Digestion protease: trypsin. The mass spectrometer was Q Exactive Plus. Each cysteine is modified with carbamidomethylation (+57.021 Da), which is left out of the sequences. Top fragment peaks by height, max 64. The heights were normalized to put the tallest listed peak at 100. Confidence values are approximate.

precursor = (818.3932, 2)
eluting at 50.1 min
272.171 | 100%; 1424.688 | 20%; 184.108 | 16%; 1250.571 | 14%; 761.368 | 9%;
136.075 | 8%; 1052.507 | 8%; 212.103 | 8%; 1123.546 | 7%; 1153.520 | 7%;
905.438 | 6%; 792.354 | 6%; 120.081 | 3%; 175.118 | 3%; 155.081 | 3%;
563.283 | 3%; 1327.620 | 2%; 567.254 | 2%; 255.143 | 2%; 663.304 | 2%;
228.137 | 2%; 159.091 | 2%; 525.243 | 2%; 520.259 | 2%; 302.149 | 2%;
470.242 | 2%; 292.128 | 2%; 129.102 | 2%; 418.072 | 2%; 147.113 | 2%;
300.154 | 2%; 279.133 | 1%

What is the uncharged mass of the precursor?
Neutral mass: 1634.772 Da; formula: (m/z − 1.00728) × 2.

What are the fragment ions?
175.12 = y1 +R, 272.17 = y2 +P, 663.30 = y5 +FED, 792.35 = y6 +E, 905.44 = y7 +I, 1052.51 = y8 +F, 1123.55 = y9 +A, 1327.62 = y11 +GF, 1424.69 = y12 +P, 761.37 = y13++ +P, 212.10 = b2 +NP, 255.14 = y2-NH3, 292.13 = b3-NH3, 567.25 = b6-NH3, 184.11 = a2, 155.08 = PG internal, 302.15 = PGF internal, 470.24 = PPGFA internal, 120.08 = immonium F

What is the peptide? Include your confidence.
NPPGFAFIEFEDPR (99%)

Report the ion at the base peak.
m/z 272.171 is identified as y2, representing the last 2 residues (PR), charge 1+.